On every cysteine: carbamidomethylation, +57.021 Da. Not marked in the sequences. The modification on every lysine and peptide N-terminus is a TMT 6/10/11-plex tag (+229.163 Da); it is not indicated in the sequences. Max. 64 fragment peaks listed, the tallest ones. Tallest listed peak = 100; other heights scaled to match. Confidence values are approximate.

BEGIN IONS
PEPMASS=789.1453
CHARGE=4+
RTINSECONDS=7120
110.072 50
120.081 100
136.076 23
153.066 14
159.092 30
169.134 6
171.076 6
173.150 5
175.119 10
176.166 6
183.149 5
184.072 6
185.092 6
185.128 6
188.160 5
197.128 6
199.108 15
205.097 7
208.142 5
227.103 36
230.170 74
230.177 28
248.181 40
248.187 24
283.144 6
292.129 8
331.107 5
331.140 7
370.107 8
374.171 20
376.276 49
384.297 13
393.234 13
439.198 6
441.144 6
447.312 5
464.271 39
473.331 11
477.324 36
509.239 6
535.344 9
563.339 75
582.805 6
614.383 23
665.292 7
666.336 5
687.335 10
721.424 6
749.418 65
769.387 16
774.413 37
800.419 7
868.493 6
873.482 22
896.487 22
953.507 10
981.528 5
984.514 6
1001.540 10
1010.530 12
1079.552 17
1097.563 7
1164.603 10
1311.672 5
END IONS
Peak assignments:
y1	376.276
y2	477.324
y3	614.383
y4	774.413
y5	873.482
y6	1001.540
y7	1164.603
y7++	582.805
y8	1311.672
y10++	769.387
b1	393.234
b2	464.271
b3	563.339
b4	749.418
b5	896.487
b6	953.507
b7	1010.530
b8	1097.563
y6-NH3	984.514
b8-H2O	1079.552
a3	535.344
a4	721.424
a5	868.493
internal LA	185.128
internal TP	199.108
internal FG	205.097
internal PE	227.103
internal YQ	292.129
internal PEF	374.171
internal FYQ	439.198
internal PEFYQ	665.292
immonium H	110.072
immonium F	120.081
immonium Y	136.076
immonium W	159.092
whole tag	230.170
Possible identities:
1. YAVWFGGSM(+15.99)LASTPEFYQVCHTK [0.99]
PTMs: oxidation on M9
Calculated mass: 3152.5505 Da
Precursor error: +0.5 ppm
Matched intensity: 77%
Backbone bonds with an ion: 17 of 22
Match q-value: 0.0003
From protein: Actin-related protein 3 (ACTR3, P61158)
Residues: 375-397
Organism: Homo sapiens
Precursor neutral mass: 3152.552 Da
Order not fixed by the main ion series: M9-T13, P14-E15

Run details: Organism: Homo sapiens. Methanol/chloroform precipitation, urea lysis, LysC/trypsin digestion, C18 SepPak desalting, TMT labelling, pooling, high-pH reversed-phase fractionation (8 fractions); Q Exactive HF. Recorded for this sample: run type: fraction series; material: cells; fraction: 8. The digest was prepared with trypsin. MS2 spectra: HCD, acquired on Q Exactive HF.